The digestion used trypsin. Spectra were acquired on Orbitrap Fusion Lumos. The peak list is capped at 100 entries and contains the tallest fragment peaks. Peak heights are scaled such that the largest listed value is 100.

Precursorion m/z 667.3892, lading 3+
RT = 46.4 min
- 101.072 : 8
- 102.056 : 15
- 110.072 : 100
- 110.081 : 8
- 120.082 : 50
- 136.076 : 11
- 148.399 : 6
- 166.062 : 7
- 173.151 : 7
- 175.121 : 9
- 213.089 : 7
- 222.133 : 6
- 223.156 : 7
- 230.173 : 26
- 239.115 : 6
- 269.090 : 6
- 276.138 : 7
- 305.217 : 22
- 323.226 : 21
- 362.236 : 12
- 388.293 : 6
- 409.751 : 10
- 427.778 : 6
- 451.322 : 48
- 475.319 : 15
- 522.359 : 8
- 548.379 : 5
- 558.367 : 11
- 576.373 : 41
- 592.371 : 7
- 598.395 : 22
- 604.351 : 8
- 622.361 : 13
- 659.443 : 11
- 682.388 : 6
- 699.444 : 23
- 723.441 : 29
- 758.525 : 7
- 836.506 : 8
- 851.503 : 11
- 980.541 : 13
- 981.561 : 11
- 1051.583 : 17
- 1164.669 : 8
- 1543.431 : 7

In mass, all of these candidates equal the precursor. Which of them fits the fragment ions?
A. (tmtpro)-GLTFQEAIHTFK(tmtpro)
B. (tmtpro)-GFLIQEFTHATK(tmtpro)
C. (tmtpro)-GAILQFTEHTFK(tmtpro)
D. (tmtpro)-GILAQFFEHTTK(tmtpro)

Best fit: A
The counts of b and y ions that match are 12 for A, 2 for B, 7 for C and 4 for D.

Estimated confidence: 99%
Peak assignments: 110.072 is immonium H | 120.082 is immonium F | 451.322 is y1 | 576.373 is b3 | 723.441 is b4 | 699.444 is y3 | 598.395 is y2 | 305.217 is whole tag | 1051.583 is b7 | 475.319 is b2 | 102.056 is immonium E | 980.541 is b6 | 362.236 is b1 | 851.503 is b5 | 558.367 is b3-H2O | 409.751 is y4-H2O++ | 836.506 is y4 | 1164.669 is b8 | 101.072 is immonium Q | 276.138 is int(FQ) | 239.115 is int(HT) | 548.379 is a3